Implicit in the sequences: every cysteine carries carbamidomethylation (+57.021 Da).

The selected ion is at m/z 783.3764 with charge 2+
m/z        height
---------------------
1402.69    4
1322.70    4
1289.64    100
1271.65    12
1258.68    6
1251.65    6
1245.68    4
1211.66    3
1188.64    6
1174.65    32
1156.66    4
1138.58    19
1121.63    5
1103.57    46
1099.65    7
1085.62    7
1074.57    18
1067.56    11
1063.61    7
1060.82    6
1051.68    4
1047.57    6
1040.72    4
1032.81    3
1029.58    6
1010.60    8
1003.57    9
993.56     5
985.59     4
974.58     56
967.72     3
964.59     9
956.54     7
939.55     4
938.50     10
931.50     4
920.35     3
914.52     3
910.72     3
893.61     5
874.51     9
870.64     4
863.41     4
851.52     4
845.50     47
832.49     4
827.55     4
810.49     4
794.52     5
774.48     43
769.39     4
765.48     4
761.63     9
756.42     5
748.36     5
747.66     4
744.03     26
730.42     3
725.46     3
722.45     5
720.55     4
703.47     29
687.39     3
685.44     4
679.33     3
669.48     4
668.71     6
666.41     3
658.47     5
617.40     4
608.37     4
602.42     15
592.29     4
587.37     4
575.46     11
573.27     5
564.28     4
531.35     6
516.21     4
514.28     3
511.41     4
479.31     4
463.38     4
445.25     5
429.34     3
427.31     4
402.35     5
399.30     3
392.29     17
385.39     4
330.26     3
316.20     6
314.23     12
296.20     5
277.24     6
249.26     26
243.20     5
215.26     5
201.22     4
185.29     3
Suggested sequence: YIDAEEAATAENLR
Estimated probability: 99%
Alternatives: n/a
PTMs: none | Elemental formula: C66H104N18O26 | Error: +0.8 ppm | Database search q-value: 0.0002 | Residues whose order the peaks leave open: N12-R14
Assignments:
mz,ion
249.26,a2
277.24,b2
385.39,y3-NH3
392.29,b3
402.35,y3
445.25,b4-H2O
463.38,b4
531.35,y4
564.28,a5
592.29,b5
602.42,y5
685.44,y6-H2O
703.47,y6
756.42,y7-H2O
827.55,y8-H2O
845.50,y8
863.41,b8
956.54,y9-H2O
964.59,b9
974.58,y9
1085.62,y10-H2O
1103.57,y10
1156.66,y11-H2O
1174.65,y11
1271.65,y12-H2O
1289.64,y12
1402.69,y13

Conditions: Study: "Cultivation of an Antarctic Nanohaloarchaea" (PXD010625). Sample details: run type: fraction series; organism: Candidatus Nanohaloarchaeum antarcticus with Halorubrum lacusprofundi (enrichment co-culture); material: cells (whole cell protein extract); extract: SDS-PAGE gel slice, in-gel trypsin digest; fraction: gel slice below 52 kDa. The proteins underwent trypsin digestion. Spectra from Orbitrap Fusion Lumos. Low-resolution MS/MS; allow 0.5 m/z on fragment masses.